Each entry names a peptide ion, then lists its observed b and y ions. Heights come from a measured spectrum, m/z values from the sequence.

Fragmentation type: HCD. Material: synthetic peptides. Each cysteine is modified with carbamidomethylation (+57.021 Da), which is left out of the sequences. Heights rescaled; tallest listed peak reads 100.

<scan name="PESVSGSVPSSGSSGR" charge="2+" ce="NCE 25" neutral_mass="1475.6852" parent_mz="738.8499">
<mz>175.119 227.103 232.140 314.135 319.172 367.675 406.204 413.203 463.226 500.235 532.752 550.258 557.257 582.286 625.802 637.290 644.289 690.323 734.343 743.357 833.411 840.410 920.443 927.442 977.465 1064.497 1163.565 1250.597 1379.640</mz>
<rel_int>1 20 1 16 1 1 1 15 3 9 1 2 2 1 1 2 5 1 100 16 10 2 7 2 19 32 5 14 1</rel_int>
<label>"y1" "b2" "y2" "b3" "y3" "y8^2+" "y4" "b4" "y5" "b5" "y12^2+" "y6" "b6" "y13^2+" "y14^2+" "y7" "b7" "y15^2+" "y8" "b8" "y9" "b9" "y10" "b10" "y11" "y12" "y13" "y14" "y15"</label>
</scan>

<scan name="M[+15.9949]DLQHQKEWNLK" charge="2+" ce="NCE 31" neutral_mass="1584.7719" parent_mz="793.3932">
<mz>147.113 260.197 263.070 374.240 376.154 504.212 541.791 560.319 605.820 606.777 641.271 662.362 663.798 689.362 719.875 720.340 769.330 817.457 897.425 945.515 1026.467 1082.574 1210.633 1212.547 1326.590</mz>
<rel_int>40 50 75 49 82 25 32 64 14 11 40 95 32 46 17 40 31 53 12 48 24 100 12 10 18</rel_int>
<label>"y1" "y2" "b2" "y3" "b3" "b4" "y8^2+" "y4" "y9^2+" "b9^2+" "b5" "y10^2+" "b10^2+" "y5" "y11^2+" "b11^2+" "b6" "y6" "b7" "y7" "b8" "y8" "y9" "b9" "b10"</label>
</scan>

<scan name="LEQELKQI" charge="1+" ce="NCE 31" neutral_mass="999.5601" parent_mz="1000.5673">
<mz>243.134 260.160 371.193 388.255 500.235 501.340 613.319 630.382 741.414 758.441 869.473 887.483</mz>
<rel_int>36 19 76 58 100 17 36 8 17 22 58 8</rel_int>
<label>"b2" "y2" "b3" "y3" "b4" "y4" "b5" "y5" "b6" "y6" "b7" "y7"</label>
</scan>

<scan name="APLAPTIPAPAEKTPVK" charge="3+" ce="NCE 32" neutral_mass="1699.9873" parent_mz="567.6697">
<mz>147.113 169.097 282.181 343.234 353.218 435.258 444.282 450.271 470.777 519.303 551.319 572.377 575.845 626.369 664.403 674.895 701.419 710.414 766.956 772.456 832.493 869.509 940.546 1037.599</mz>
<rel_int>28 62 66 12 46 95 6 12 3 39 13 7 12 4 33 44 16 12 7 14 8 63 10 100</rel_int>
<label>"y1" "b2" "b3" "y3" "b4" "y8^2+" "y4" "b5" "y9^2+" "y10^2+" "b6" "y5" "y11^2+" "y12^2+" "b7" "y13^2+" "y6" "y14^2+" "y15^2+" "y7" "b9" "y8" "y9" "y10"</label>
</scan>

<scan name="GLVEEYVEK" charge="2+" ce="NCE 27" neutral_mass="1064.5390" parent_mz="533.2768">
<mz>147.113 171.113 270.181 276.155 375.224 398.690 399.224 448.224 504.766 528.266 538.287 667.330 691.330 790.398 796.372 895.441 919.441</mz>
<rel_int>5 47 17 9 7 1 2 41 1 1 14 38 1 1 100 78 1</rel_int>
<label>"y1" "b2" "b3" "y2" "y3" "y6^2+" "b4" "y7^2+" "y8^2+" "b5" "y4" "y5" "b6" "b7" "y6" "y7" "b8"</label>
</scan>

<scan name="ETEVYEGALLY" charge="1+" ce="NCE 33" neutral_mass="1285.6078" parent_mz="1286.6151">
<mz>231.098 295.165 360.140 459.209 622.272 751.314 808.336 879.373</mz>
<rel_int>32 16 100 60 29 15 23 84</rel_int>
<label>"b2" "y2" "b3" "b4" "b5" "b6" "b7" "b8"</label>
</scan>

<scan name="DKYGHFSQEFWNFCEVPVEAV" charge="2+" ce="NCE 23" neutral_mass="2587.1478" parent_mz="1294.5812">
<mz>118.086 318.166 514.287 601.273 613.356 742.398 748.341 902.429 923.886 963.432 988.407 1037.941 1049.497 1086.468 1092.474 1136.002 1163.540 1200.523 1236.042 1237.068 1239.543 1425.622 1686.734</mz>
<rel_int>1 3 100 2 8 1 3 4 1 2 8 37 2 5 3 22 3 24 23 2 4 3 1</rel_int>
<label>"y1" "y3" "y5" "b5" "y6" "y7" "b6" "y8" "b14^2+" "b8" "b15^2+" "b16^2+" "y9" "b17^2+" "b9" "b18^2+" "y10" "b19^2+" "b20^2+" "y20^2+" "b10" "b11" "b13"</label>
</scan>

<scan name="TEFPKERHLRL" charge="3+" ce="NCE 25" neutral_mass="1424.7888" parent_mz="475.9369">
<mz>132.102 231.098 347.727 378.166 412.248 444.732 513.262 524.822 538.346 598.357 662.878 694.447 732.356</mz>
<rel_int>1 29 2 3 1 1 1 60 1 100 14 1 1</rel_int>
<label>"y1" "b2" "y5^2+" "b3" "y6^2+" "b7^2+" "b8^2+" "y8^2+" "y4" "y9^2+" "y10^2+" "y5" "b6"</label>
</scan>

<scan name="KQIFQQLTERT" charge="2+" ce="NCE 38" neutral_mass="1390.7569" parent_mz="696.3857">
<mz>120.066 257.161 276.167 370.245 405.209 506.257 619.341 645.372 747.400 773.430 875.458 1022.527 1135.611 1263.669</mz>
<rel_int>4 29 34 21 16 25 27 3 37 2 50 100 86 32</rel_int>
<label>"y1" "b2" "y2" "b3" "y3" "y4" "y5" "b5" "y6" "b6" "y7" "y8" "y9" "y10"</label>
</scan>

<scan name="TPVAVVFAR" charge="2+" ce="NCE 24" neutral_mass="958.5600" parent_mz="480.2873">
<mz>175.119 199.108 246.156 246.650 296.184 298.176 331.703 369.213 381.237 393.224 429.763 468.282 492.293 567.350 591.361 662.398 714.419 761.467 785.456 858.520</mz>
<rel_int>3 33 3 1 2 30 1 24 6 16 100 11 40 3 42 71 1 37 1 4</rel_int>
<label>"y1" "b2" "y2" "y4^2+" "y5^2+" "b3" "y6^2+" "b4" "y7^2+" "y3" "y8^2+" "b5" "y4" "b6" "y5" "y6" "b7" "y7" "b8" "y8"</label>
</scan>

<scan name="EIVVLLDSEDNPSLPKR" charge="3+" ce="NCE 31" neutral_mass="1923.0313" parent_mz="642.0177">
<mz>175.119 243.134 342.202 349.221 400.267 406.243 441.271 513.351 528.278 571.794 600.383 629.307 685.849 697.436 742.391 791.925 811.478 841.460 926.505 1055.548 1142.580 1257.607</mz>
<rel_int>25 55 46 7 63 5 17 6 25 33 6 62 80 51 100 50 24 49 21 11 16 20</rel_int>
<label>"y1" "b2" "b3" "y6^2+" "y3" "y7^2+" "b4" "y4" "y9^2+" "y10^2+" "y5" "y11^2+" "y12^2+" "y6" "y13^2+" "y14^2+" "y7" "y15^2+" "y8" "y9" "y10" "y11"</label>
</scan>